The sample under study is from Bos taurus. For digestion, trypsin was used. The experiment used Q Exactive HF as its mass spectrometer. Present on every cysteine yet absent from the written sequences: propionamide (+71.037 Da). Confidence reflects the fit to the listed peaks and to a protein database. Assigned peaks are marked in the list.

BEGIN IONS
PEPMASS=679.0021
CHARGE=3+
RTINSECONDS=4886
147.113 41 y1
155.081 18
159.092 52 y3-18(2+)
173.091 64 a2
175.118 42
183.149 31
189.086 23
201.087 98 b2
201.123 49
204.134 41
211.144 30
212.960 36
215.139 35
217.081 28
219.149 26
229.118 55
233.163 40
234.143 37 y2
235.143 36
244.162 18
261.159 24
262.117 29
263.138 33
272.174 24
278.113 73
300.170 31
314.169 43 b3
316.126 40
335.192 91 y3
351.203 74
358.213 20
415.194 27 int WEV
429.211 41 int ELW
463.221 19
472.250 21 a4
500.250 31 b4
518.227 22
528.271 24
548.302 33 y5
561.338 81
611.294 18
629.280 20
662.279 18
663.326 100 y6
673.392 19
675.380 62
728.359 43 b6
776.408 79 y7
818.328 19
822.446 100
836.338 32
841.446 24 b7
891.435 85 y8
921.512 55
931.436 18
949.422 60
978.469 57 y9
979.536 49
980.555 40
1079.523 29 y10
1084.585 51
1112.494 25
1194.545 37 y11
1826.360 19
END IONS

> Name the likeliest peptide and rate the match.
  AELWEVLDTSDLDNVTSK (99%)

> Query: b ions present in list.
b2, b3, b4, b6 and b7.

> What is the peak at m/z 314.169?
At m/z 314.169 the ion is b3, which denotes the first 3 residues (AEL), charge 1+.